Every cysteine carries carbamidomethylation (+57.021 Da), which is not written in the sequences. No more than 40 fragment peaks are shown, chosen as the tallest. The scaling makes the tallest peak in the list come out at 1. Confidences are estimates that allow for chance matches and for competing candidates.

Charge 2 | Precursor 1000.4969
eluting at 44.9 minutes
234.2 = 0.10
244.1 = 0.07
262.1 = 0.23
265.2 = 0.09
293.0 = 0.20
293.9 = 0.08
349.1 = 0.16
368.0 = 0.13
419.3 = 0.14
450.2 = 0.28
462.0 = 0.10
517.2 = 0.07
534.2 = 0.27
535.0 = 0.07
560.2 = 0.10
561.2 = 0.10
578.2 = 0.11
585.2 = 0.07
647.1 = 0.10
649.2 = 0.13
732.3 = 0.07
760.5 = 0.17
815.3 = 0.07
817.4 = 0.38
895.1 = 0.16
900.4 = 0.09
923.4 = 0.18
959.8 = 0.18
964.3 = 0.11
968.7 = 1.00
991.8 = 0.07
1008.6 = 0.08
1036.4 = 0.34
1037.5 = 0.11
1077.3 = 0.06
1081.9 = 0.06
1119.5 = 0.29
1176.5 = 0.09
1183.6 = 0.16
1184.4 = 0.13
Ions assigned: 244.1 is y2-H2O; 262.1 is y2; 349.1 is y3; 419.3 is b3; 450.2 is y4; 517.2 is b4-NH3; 534.2 is b4; 535.0 is b4 13C; 560.2 is y5-H2O; 578.2 is y5; 649.2 is y6; 732.3 is a6; 760.5 is b6; 817.4 is y8; 923.4 is b7; 964.3 is y9; 1008.6 is a8; 1036.4 is b8; 1037.5 is b8 13C; 1183.6 is b9; 1184.4 is b9 13C
Putative peptide: RFDDLLYLM(+15.99)PAAQTSDK (0.99)
Calculated monoisotopic mass: 1998.9721 Da | Error: +3.6 ppm | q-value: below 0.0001 | Protein: Septum site-determining protein MinD (minD, Q01464) | Location: 79-95 | Protein's organism: Bacillus subtilis

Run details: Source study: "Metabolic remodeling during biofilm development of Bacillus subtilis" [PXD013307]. Sample species: Bacillus subtilis subsp. subtilis NCIB 3610 = ATCC 6051 = DSM 10. Digestion protease: trypsin. Method used for fragmentation: HCD. Fragments were measured at unit resolution, so match them within 0.5 m/z.